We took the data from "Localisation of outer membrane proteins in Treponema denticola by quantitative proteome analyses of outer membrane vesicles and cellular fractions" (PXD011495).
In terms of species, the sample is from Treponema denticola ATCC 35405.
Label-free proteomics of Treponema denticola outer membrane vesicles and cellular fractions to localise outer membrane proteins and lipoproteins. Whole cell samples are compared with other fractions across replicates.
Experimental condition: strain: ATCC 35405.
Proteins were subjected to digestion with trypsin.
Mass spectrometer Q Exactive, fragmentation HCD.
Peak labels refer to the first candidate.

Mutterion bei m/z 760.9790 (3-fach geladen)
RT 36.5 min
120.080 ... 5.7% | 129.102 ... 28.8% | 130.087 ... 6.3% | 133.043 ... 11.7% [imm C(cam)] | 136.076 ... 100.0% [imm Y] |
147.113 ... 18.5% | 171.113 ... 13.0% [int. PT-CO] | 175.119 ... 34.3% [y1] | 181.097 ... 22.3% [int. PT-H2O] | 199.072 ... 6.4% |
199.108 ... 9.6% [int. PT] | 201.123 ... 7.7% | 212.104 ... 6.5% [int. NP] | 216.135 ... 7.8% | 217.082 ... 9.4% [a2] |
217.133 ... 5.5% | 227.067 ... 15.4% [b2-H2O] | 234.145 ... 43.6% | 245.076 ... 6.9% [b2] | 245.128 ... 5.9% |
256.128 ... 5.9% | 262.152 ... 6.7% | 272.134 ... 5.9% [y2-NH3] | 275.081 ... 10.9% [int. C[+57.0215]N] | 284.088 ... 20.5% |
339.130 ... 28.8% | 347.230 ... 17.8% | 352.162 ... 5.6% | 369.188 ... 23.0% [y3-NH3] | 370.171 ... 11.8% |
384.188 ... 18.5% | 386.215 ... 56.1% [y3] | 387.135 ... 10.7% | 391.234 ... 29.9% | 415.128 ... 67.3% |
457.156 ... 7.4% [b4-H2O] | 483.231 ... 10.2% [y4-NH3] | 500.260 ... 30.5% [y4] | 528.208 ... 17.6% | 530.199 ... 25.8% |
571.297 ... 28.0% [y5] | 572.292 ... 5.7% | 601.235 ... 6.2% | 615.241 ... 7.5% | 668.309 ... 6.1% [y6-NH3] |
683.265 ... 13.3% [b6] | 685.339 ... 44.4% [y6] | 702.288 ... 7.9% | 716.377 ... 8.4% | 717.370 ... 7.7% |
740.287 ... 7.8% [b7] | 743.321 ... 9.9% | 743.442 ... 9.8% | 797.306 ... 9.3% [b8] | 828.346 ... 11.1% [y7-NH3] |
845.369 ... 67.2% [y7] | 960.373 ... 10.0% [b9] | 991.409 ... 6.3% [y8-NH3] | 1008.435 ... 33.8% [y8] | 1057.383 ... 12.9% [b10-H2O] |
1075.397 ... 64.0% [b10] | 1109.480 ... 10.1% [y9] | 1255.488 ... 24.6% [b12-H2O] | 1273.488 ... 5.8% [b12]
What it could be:
* [+42.0106]-DSETAHGGYDPTYC[+57.0215]NANPNR (likely)
Precursor neutral mass: 2279.915 Da